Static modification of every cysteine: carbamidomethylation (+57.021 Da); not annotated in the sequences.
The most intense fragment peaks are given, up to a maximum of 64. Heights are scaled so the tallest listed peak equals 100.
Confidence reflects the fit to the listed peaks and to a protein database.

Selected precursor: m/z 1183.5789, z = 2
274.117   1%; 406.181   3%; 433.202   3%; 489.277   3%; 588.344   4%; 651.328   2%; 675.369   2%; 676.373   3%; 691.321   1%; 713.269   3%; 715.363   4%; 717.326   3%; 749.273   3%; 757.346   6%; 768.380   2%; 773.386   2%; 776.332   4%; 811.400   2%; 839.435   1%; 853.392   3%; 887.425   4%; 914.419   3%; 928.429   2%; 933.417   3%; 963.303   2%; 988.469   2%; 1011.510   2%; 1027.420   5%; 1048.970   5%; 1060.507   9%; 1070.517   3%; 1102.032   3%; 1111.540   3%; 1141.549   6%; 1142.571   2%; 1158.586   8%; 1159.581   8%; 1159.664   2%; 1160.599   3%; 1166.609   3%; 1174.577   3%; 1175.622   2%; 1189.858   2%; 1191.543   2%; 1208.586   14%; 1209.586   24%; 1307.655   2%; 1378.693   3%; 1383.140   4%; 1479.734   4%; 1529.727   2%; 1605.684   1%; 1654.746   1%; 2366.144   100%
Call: IICDNTGITAVPSDAYSVLSNR
ID confidence: high, 90%
Modifications: only the fixed ones | Theoretical neutral mass: 2365.1584 Da | Precursor error: -6.4 ppm | Share of listed intensity explained: 58% | Bond coverage: 10 of 21 | Neutral mass: 2365.143 Da | Residues whose order the peaks leave open: C3-T6, G7-I8, S13-Y16, L19-R22
Peak annotations:
274.117   1% unknown; 406.181   3% unknown; 433.202   3% unknown; 489.277   3% y4; 588.344   4% y5; 651.328   2% unknown; 675.369   2% y6; 676.373   3% unknown; 691.321   1% unknown; 713.269   3% unknown; 715.363   4% unknown; 717.326   3% b6; 749.273   3% unknown; 757.346   6% unknown; 768.380   2% unknown; 773.386   2% unknown; 776.332   4% unknown; 811.400   2% unknown; 839.435   1% unknown; 853.392   3% unknown; 887.425   4% b8; 914.419   3% unknown; 928.429   2% unknown; 933.417   3% unknown; 963.303   2% unknown; 988.469   2% b9; 1011.510   2% unknown; 1027.420   5% unknown; 1048.970   5% unknown; 1060.507   9% unknown; 1070.517   3% y20++; 1102.032   3% unknown; 1111.540   3% y10; 1141.549   6% b11-NH3; 1142.571   2% unknown; 1158.586   8% b11; 1159.581   8% b11 isotope; 1159.664   2% unknown; 1160.599   3% unknown; 1166.609   3% unknown; 1174.577   3% precursor-H2O++; 1175.622   2% unknown; 1189.858   2% unknown; 1191.543   2% y11-NH3; 1208.586   14% y11; 1209.586   24% unknown; 1307.655   2% y12; 1378.693   3% y13; 1383.140   4% unknown; 1479.734   4% y14; 1529.727   2% unknown; 1605.684   1% unknown; 1654.746   1% unknown; 2366.144   100% precursor

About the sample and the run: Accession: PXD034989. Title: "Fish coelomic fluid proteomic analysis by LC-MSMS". For digestion, trypsin was used. The instrument in this experiment was timsTOF Pro.